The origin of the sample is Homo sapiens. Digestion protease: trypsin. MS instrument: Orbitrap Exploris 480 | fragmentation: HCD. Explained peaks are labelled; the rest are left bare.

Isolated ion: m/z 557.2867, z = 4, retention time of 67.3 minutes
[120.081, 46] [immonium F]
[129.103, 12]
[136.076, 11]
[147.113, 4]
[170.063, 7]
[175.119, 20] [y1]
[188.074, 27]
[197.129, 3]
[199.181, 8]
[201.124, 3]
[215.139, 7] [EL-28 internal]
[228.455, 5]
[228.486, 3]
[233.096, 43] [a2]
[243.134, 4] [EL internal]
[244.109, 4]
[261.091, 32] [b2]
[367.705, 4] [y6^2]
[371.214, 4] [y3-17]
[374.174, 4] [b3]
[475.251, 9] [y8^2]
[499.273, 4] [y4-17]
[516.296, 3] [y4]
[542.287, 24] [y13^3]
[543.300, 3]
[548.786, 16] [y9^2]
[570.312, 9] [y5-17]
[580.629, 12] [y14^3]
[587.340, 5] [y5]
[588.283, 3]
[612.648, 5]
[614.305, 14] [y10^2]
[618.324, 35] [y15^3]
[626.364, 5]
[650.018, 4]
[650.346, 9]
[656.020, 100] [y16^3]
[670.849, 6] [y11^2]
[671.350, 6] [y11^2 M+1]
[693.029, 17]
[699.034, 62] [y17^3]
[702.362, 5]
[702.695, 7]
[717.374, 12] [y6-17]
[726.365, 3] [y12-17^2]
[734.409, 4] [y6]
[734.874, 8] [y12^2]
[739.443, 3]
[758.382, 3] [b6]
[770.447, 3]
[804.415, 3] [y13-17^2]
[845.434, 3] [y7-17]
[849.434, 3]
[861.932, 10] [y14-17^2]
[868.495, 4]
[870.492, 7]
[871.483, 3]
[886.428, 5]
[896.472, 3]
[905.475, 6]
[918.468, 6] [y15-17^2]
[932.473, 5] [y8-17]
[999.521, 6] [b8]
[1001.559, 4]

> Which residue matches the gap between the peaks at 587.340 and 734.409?
The gap is 147.069, which matches phenylalanine (F), residue mass 147.068.

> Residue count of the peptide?
Its length is 18 residues.

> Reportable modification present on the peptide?
Modifications to report: none.

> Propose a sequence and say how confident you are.
MELLDRQLMFSQFAQGRR (confidence 0.99)